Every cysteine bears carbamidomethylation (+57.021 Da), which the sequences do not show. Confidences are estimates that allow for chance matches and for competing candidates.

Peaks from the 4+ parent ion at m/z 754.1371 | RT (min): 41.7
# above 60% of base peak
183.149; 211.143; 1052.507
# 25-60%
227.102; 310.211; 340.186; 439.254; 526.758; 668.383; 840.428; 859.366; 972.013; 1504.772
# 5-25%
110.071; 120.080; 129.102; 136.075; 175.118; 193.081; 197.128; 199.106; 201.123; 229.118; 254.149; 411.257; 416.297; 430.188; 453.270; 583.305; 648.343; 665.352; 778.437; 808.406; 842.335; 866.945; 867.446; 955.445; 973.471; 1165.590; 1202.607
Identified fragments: 175.12 = y1 +R; 416.30 = y3 +LK; 668.38 = y5 +HD; 840.43 = y7 +GD; 1052.51 = y9 +PD; 526.76 = y9++; 1165.59 = y10 +L; 583.31 = y10++; 1504.77 = y13 +PEI; 866.95 = y15++ +VE; 972.01 = y17++ +PI; 648.34 = y17+++; 859.37 = b8; 808.41 = y14-H2O++; 254.15 = b3-H2O; 183.15 = int(PI-CO); 197.13 = int(VP); 199.11 = int(EP-CO); 201.12 = int(SI); 211.14 = int(PI); 227.10 = int(EP); 229.12 = int(VE); 310.21 = int(IVP); 340.19 = int(PEI); 439.25 = int(PIVE); 453.27 = int(PEIL); 665.35 = int(PIVEPE); 110.07 = immonium H; 867.45 = y15++ isotope
Leading candidate: ASICQQNGIVPIVEPEILPDGDHDLKR - high
Modifications: only the fixed ones
Theoretical neutral mass: 3012.5339 Da
Precursor mass error: -4.8 ppm
Explained intensity: 85%
Measured neutral mass: 3012.519 Da

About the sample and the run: Sample origin: Homo sapiens. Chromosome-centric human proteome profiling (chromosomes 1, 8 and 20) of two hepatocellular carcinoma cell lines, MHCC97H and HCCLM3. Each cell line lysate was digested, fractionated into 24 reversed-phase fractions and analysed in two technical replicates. Conditions of this sample: run type: fraction series; strain: HCCLM3; material: cells; health: hepatocellular carcinoma; method: Q Exactive, data-dependent LC-MS/MS. Fragmentation technique: HCD.